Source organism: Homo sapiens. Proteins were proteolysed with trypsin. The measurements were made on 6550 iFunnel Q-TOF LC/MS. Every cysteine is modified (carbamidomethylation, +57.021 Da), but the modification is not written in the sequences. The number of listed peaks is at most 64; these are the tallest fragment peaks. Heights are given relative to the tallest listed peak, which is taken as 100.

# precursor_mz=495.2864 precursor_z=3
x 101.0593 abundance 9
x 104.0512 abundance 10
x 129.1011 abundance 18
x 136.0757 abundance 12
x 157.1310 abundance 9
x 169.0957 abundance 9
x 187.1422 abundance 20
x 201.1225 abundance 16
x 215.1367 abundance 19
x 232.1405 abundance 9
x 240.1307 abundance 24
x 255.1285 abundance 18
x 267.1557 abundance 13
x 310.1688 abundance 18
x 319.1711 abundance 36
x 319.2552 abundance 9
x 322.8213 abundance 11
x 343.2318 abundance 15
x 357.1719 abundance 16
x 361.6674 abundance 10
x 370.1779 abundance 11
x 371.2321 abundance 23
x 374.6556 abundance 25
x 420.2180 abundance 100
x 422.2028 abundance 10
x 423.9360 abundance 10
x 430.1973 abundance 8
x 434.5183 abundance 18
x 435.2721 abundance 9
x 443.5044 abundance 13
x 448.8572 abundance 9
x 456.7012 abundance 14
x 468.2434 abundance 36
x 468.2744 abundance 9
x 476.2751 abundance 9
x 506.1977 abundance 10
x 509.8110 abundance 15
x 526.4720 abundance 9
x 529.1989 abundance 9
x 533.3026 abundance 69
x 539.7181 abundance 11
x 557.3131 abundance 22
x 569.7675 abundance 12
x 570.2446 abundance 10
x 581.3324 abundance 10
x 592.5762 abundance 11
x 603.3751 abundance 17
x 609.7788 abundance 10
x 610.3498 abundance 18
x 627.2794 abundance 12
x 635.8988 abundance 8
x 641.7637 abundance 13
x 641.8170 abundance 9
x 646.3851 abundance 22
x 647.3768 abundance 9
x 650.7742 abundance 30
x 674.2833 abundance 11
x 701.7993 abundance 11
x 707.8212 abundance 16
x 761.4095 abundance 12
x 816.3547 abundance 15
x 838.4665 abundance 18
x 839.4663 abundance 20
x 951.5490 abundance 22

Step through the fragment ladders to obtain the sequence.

Neutral precursor mass: 1482.837 Da, from m/z 495.2864 at charge 3+.

y series, read from the C-terminus, beginning at water plus a proton (19.018):
y2 232.1405: +213.1227 = a gap that could be G + R, or N + V
y3 319.1711: +87.0306 = S
y4 420.2180: +101.0469 = T
y5 533.3026: +113.0846 = L/I
y6 646.3851: +113.0825 = L/I
y7 761.4095: +115.0244 = D
What is left from the last y ion to MH+: 722.44 = a stretch of undetermined residues

b ladder (N-terminus first), start = proton (1.007):
b2 215.1367: +214.1294 = a gap that could be L/I + T
b 371.2321: +156.0954 = a gap that could be R, or G + V
b 468.2744: +97.0423 = P
b 610.3498: +142.0754 = perhaps A + A
b 838.4665: +228.1167 = a gap that could be D + L/I, or E + V
b 951.5490: +113.0825 = L/I

Given the precursor mass, the b ion at 610.3498 and the y ion at 761.4095 break bonds that are 113.09 apart: L/I

These steps get as far as <gap 214.1294><gap 156.0954>P<gap 142.0754>LDLLTS<gap 213.1227>, leaving the gaps open. Read L as L or I.

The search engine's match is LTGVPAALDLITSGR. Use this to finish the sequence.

214.1294 Da is LT, whose residues add up to 214.132.
156.0954 Da is GV, whose residues add up to 156.090.
142.0754 Da is AA, whose residues add up to 142.074.
213.1227 Da is GR, whose residues add up to 213.123.
The peptide's calculated mass is 1482.841 Da.

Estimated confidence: confident, 99%
Matched peaks:
187.1422	a2
215.1367	b2
232.1405	y2
267.1557	y5^2
319.1711	y3
343.2318	a4
371.2321	b4
420.2180	y4
468.2434	int PAALD
468.2744	b5
533.3026	y5
557.3131	y11^2
610.3498	b7
646.3851	y6
761.4095	y7
838.4665	b9
951.5490	b10